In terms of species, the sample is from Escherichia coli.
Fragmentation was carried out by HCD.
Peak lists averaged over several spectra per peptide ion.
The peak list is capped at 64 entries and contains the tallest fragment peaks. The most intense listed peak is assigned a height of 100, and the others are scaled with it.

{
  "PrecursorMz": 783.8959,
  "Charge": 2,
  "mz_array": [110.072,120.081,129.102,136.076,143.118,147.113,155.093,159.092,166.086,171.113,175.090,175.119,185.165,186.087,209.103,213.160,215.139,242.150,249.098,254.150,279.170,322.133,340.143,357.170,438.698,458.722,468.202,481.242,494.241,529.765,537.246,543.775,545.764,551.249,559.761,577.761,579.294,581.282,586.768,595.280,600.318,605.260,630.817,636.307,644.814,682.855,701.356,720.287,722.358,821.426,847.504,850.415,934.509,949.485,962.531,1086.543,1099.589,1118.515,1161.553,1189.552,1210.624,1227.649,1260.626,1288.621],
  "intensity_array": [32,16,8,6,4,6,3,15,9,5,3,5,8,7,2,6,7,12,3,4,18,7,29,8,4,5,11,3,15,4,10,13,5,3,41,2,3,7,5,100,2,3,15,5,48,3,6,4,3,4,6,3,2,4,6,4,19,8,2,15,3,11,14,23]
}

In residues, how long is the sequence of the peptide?
13 residues in total.

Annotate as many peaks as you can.
y1 +F	166.086
y2 +I	279.170
y7	847.504
y8 +D	962.531
y9 +H	1099.589
y10 +Q	1227.649
y11^2+ +H	682.855
b3 +MAH	340.143
b4 +Q	468.202
b5 +H	605.260
b6 +D	720.287
b7^2+ +R	438.698
b9 +LE	1118.515
b9^2+	559.761
b10 +A	1189.552
b10^2+	595.280
b11 +V	1288.621
b11^2+	644.814
b12^2+ +I	701.356
y10-NH3	1210.624
b3-H2O	322.133
b9-NH3^2+	551.249
b10-NH3^2+	586.768
b11-NH3^2+	636.307
a2	175.090
a10	1161.553
a11	1260.626
int AV-CO	143.118
int AV	171.113
int VI-CO	185.165
int AH	209.103
int VI	213.160
int QHDR	537.246
imm(H)	110.072
imm(F)	120.081

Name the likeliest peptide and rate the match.
MAHQHDRLEAVIF
Conf.: confident

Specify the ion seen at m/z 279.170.
m/z 279.170, ion y2, the last 2 residues (IF), charge 1+.